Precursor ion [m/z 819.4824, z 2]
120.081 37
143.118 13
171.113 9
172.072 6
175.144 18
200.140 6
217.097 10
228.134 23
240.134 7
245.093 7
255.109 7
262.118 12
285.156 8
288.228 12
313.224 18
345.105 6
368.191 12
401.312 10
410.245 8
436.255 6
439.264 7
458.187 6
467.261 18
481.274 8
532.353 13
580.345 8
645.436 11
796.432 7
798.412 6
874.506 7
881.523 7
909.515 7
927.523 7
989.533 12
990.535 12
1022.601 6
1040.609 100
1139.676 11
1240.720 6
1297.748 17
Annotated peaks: 1040.609 is y10, 1139.676 is y11, 1240.720 is y12, 1297.748 is y13, 171.113 is b2, 228.134 is b3, 1022.601 is y10-H2O, 481.274 is b6-H2O, 580.345 is b7-H2O, 143.118 is a2, 200.140 is a3, 285.156 is GGIG internal
Sequences that fit:
  IGGIGTVPVGRVETGII (fairly high)
PTMs: none | Chemical formula: C73H128N20O22 | Monoisotopic mass: 1636.9512 Da | Matched intensity: 42%

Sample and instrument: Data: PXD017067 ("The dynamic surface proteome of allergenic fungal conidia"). The study profiles surface-exposed and secreted proteins of allergenic fungal conidia by trypsin shaving, comparing the Aspergillus fumigatus surface proteome across growth temperatures and germination stages, and extends the comparison to Alternaria alternata, Penicillium rubens and Cladosporium herbarum. Digestion of the proteins employed trypsin. Recorded on Q Exactive.